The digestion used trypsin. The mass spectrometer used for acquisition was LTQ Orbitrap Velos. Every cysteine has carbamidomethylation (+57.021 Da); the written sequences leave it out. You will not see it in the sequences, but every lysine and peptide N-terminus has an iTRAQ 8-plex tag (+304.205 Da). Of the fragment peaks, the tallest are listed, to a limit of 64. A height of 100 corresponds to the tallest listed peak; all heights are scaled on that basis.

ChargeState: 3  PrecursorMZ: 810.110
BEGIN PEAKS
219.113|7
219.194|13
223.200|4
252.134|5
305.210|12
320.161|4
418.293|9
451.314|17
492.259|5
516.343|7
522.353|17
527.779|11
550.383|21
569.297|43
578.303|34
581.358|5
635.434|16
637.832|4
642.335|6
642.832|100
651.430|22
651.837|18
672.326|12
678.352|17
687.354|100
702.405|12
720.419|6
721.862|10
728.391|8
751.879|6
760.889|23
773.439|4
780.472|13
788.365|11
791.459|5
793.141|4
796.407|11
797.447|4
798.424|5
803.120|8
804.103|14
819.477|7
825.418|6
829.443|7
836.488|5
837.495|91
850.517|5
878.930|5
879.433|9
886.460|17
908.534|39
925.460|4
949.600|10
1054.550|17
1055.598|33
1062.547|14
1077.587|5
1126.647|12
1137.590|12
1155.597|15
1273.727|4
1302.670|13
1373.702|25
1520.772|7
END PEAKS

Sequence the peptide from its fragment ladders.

Precursor record: m/z 810.110 | charge 3+ | neutral mass 2427.308 Da.

y series, C-terminal end first, starting from the mass of water plus a proton (19.018):
y2 550.383: +531.365 = a mass that would fit K(+304.21) + V
y3 651.430: +101.047 = T
y4 780.472: +129.042 = E
y5 837.495: +57.023 = G
y6 908.534: +71.039 = A
y7 1055.598: +147.064 = F
y8 1126.647: +71.049 = A
Last y -> MH+ (whole peptide): 1301.67 = an unresolved gap

The b series is read from the N-terminus and starts from a proton (1.007):
b1 418.293: +417.286 = L/I with the terminal +304.21
b2 581.358: +163.065 = Y
b3 728.391: +147.033 = M(+15.99)
b4 829.443: +101.052 = T
b5 886.460: +57.017 = G
b7 1054.550: +168.090 = a mass that would fit A + P
b8 1155.597: +101.047 = T
b9 1302.670: +147.073 = F
b10 1373.702: +71.032 = A
b11 1520.772: +147.070 = F

Sequence with mass gaps: LYM[+15.9949]TG<gap 168.090>TFAFAGET<gap 531.365>. Any L could be I.

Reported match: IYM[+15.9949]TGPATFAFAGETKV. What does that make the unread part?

Gap 168.090 -> PA (168.090)
Gap 531.365 -> K[+304.2054]V (531.369)
Its calculated mass is 2427.297 Da, and the precursor gives 2427.308.

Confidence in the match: firm, 99%
Peak identities: cleaved tag (305.210); internal ATF (320.161); b1 (418.293); y2 (550.383); b2 (581.358); y3 (651.430); internal GETK (720.419); b3 (728.391); y4 (780.472); precursor-H2O^3 (804.103); y5-H2O (819.477); b4 (829.443); y5 (837.495); b5 (886.460); y6 (908.534); b7 (1054.550); y7 (1055.598); y8 (1126.647); b8-H2O (1137.590); b8 (1155.597); b9 (1302.670); b10 (1373.702); b11 (1520.772)